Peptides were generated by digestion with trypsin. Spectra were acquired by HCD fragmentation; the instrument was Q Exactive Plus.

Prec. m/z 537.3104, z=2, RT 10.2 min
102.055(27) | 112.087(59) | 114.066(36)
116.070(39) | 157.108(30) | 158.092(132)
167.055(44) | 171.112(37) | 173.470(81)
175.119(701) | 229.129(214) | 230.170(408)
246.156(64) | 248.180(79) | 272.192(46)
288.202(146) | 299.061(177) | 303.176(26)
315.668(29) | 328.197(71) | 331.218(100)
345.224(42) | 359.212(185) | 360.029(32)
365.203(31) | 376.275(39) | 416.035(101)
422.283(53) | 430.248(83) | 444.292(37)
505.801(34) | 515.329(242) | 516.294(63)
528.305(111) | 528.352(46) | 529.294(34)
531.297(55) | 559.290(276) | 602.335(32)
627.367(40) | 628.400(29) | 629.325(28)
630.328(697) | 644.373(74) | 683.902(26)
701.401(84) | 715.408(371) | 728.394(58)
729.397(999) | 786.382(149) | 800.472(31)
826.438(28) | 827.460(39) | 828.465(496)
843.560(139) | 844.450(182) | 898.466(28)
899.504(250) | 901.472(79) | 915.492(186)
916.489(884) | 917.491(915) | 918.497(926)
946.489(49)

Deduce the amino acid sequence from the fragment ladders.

In neutral form, the 2+ precursor at m/z 537.3104 has a mass of 1072.606 Da.

The y ladder begins at 19.018 (water plus a proton) and is read from the C-terminus:
y1 175.119: +156.101 = R
y2 246.156: +71.037 = A
y3 345.224: +99.068 = V
y4 444.292: +99.068 = V
y5 515.329: +71.037 = A
y6 644.373: +129.044 = E
y7 715.408: +71.035 = A
Subtracting the last y ion from MH+: 358.21 = E with the terminal +229.16

We read the b series from the N-terminus, starting from a proton (1.007):
b1 359.212: +358.205 = E with the terminal +229.16
b2 430.248: +71.036 = A
b3 559.290: +129.042 = E
b4 630.328: +71.038 = A
b5 729.397: +99.069 = V
b6 828.465: +99.068 = V
b7 899.504: +71.039 = A
Remaining mass between the last b ion and MH+ - H2O: 156.10 = R

Record: peptide [TMT6plex]-EAEAVVAR, matched; mass 1072.608 Da, calculated.

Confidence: 0.99
Fragment assignments: 102.055 imm E | 112.087 imm R-NH3 | 157.108 y1-H2O | 158.092 y1-NH3 | 171.112 int. AV | 175.119 y1 | 229.129 y2-NH3 | 230.170 intact tag | 246.156 y2 | 328.197 y3-NH3 | 331.218 a1 | 345.224 y3 | 359.212 b1 | 430.248 b2 | 444.292 y4 | 515.329 y5 | 528.305 parent-H2O++ | 531.297 a3 | 559.290 b3 | 602.335 a4 | 630.328 b4 | 644.373 y6 | 701.401 a5 | 715.408 y7 | 729.397 b5 | 800.472 a6 | 828.465 b6 | 899.504 b7